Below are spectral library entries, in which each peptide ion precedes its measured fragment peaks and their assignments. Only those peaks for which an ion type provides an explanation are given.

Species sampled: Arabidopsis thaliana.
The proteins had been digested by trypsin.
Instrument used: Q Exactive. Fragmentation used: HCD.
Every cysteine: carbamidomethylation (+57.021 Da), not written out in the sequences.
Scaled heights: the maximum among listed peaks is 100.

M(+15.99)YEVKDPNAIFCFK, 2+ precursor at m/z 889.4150
120.080 31 F immonium
129.102 59 y1-H2O
130.086 21 y1-NH3
247.107 21 b2-CH4SO
294.181 23 y2
311.104 100 b2
376.151 31 b3-CH4SO
440.150 83 b3
454.212 26 y3
601.282 92 y4
996.497 73 y8
1239.626 20 y10
Match probability: 99%

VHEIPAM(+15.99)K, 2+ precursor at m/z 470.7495
129.102 41 y1-H2O
130.086 17 y1-NH3
147.113 18 y1
169.096 6 PA internal
209.139 26 a2
230.150 20 y2-CH4SO
237.134 100 b2
249.098 7 HE-H2O internal
267.109 24 HE internal
294.148 20 y2
316.132 19 PAM(+15.99) internal
348.166 6 b3-H2O
365.184 6 y3
366.177 56 b3
389.216 74 y7-CH4SO²⁺
398.239 72 y4-CH4SO
421.215 43 y7²⁺
438.749 8 precursor-CH4SO²⁺
462.237 80 y4
479.260 19 b4
511.324 16 y5-CH4SO
575.322 16 y5
640.365 25 y6-CH4SO
647.354 10 b6
686.353 8 y6-H2O
704.363 14 y6
Match probability: 99%

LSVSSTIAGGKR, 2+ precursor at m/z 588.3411
159.113 17 SV-CO internal
173.129 18 a2
175.119 29 y1
183.112 7 b2-H2O
187.108 17 SV internal
201.123 35 b2
215.138 3 TI internal
256.130 4 SVS-H2O internal
274.140 8 SVS internal
282.181 15 b3-H2O
395.235 3 y8²⁺
417.256 20 y4
438.748 18 y9²⁺
471.268 3 y5-NH3
488.292 46 y5
531.796 3 y11²⁺
532.301 3 y11²⁺ 13C
601.377 28 y6
702.427 30 y7
789.456 39 y8
858.478 7 y9-H2O
859.471 8 y9-NH3
876.490 100 y9
975.552 25 y10
1062.582 15 y11
Match probability: 99%

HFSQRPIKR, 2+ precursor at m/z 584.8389
120.081 6 F immonium
157.108 5 y1-H2O
158.093 6 y1-NH3
175.119 100 y1
257.140 47 a2
285.135 55 b2
442.775 5 y7²⁺
507.795 8 y8-NH3²⁺
513.351 23 y4
516.310 9 y8²⁺
575.836 15 precursor-H2O²⁺
576.327 60 precursor-NH3²⁺
639.299 6 b5-NH3
656.327 11 b5
780.487 6 y6-NH3
866.469 5 b7
867.516 38 y7-NH3
977.534 4 b8-NH3
994.559 43 b8
1014.585 27 y8-NH3
Match probability: 99%